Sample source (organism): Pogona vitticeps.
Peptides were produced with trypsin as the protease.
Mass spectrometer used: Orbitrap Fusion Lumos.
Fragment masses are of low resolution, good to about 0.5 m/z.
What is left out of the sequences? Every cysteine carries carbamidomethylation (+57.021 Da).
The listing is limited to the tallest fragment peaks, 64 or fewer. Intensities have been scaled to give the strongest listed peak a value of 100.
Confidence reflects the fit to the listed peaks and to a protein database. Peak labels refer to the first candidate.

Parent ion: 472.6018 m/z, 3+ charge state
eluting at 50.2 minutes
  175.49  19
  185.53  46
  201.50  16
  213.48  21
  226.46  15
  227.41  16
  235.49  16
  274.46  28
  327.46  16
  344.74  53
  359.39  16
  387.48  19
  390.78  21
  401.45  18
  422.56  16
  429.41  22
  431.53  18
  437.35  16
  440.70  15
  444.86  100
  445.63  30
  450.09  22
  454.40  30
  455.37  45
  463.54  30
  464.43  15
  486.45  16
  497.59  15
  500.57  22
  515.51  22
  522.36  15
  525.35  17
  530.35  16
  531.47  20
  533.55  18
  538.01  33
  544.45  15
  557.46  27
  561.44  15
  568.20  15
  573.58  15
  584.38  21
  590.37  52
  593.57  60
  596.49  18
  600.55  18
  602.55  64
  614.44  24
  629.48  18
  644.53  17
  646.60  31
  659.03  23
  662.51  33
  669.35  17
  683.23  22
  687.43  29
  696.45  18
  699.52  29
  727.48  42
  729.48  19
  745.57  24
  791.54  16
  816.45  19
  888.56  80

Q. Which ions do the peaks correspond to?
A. y5 at 662.51; y6 at 791.54; y7 at 888.56; y7++ at 444.86; y9++ at 538.01; y10++ at 602.55; y11++ at 659.03; y3 or y6-H2O++ at 387.48; y4 or b9++ at 515.51

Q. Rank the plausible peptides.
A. VIEGEPEFKLVR (confidence 99%)

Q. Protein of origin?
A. Periostin isoform X1 (POSTN, A0A6J0V8B5), residues 724 to 735.

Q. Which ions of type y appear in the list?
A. y5, y6, y7, y9, y10 and y11.

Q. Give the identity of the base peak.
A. The peak at m/z 444.86 belongs to y7++, i.e. the last 7 residues (PEFKLVR), charge 2+.

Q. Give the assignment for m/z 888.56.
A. The ion at m/z 888.56 is y7, corresponding to the last 7 residues (PEFKLVR), charge 1+.